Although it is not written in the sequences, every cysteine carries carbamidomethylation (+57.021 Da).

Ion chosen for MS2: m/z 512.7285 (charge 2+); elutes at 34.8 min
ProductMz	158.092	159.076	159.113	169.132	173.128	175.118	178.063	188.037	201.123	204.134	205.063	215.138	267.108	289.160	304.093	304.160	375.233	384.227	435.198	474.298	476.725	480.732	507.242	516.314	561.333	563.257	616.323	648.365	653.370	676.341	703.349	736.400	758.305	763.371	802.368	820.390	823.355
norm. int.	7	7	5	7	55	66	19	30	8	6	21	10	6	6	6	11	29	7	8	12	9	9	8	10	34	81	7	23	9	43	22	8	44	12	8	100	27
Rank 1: GM(ox)GSIGAMER [confident]
Theoretical neutral mass: 1023.4478 Da | Backbone bonds with an ion: 7 of 9 | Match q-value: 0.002 | Observed mass: 1023.442 Da
Labelled peaks: {"175.118": "y1", "304.160": "y2", "435.198": "y3", "563.257": "y5", "676.341": "y6", "763.371": "y7", "820.390": "y8", "205.063": "b2", "158.092": "y1-17", "480.732": "p-64^2", "173.128": "int SI-28", "201.123": "int SI"}

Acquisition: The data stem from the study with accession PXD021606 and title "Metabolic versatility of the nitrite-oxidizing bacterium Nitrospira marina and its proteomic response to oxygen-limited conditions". The analysed material came from Nitrospira marina Nb-295. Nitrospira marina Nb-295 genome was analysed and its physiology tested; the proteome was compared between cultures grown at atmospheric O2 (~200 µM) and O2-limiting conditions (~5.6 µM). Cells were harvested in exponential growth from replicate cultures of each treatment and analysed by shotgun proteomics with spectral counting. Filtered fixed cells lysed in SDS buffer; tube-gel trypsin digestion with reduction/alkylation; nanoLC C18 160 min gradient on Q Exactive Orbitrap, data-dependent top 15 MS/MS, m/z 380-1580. Sample details: strain: Nb-295; material: cells. Cleavage enzyme: trypsin. Acquisition was done on Q Exactive.